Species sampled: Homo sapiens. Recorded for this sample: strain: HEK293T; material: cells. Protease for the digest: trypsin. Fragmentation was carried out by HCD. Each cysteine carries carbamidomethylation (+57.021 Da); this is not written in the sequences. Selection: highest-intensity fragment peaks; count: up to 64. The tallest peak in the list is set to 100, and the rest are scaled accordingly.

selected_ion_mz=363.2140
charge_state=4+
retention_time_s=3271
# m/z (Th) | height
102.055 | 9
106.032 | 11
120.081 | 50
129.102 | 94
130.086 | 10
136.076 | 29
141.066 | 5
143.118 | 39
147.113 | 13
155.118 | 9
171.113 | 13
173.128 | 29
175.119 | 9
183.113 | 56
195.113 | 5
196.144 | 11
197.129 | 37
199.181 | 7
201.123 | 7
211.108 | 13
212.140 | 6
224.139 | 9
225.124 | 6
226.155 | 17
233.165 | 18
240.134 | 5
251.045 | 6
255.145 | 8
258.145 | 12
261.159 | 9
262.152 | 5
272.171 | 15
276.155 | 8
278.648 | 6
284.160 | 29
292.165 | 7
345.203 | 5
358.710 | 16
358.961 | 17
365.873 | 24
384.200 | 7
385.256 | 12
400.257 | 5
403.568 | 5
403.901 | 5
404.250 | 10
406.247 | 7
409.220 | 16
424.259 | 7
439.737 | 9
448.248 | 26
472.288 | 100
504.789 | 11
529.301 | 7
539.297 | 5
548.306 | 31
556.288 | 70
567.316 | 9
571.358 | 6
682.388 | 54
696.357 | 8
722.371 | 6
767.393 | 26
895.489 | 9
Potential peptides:
#1 QLLSLKAEYKEK, confident, 99%
Mods: none
Formula: C66H112N16O20
Explained intensity: 39%
Protein: Bifunctional glutamate/proline--tRNA ligase (EPRS1, P07814)
Residues: 783-794
Residues whose order the peaks leave open: Q1-L2
Matched peaks: 129.102 is y1-H2O, 548.306 is y9²⁺, 136.076 is imm Y, 284.160 is y4²⁺, 767.393 is y6, 448.248 is y7²⁺, 365.873 is y9³⁺, 358.961 is prec-NH3⁴⁺, 358.710 is prec-H2O⁴⁺, 147.113 is y1, 258.145 is y2-H2O, 504.789 is y8²⁺, 130.086 is y1-NH3, 404.250 is y3, 439.737 is y7-NH3²⁺, 567.316 is y4, 224.139 is b2-H2O, 895.489 is y7, 102.055 is imm E, 276.155 is y2, 696.357 is y5, 424.259 is b4-H2O, 384.200 is y6²⁺, 225.124 is b2-NH3, 403.901 is y10³⁺ isotope, 403.568 is y10³⁺, 539.297 is y9-H2O²⁺, 400.257 is int. SLKA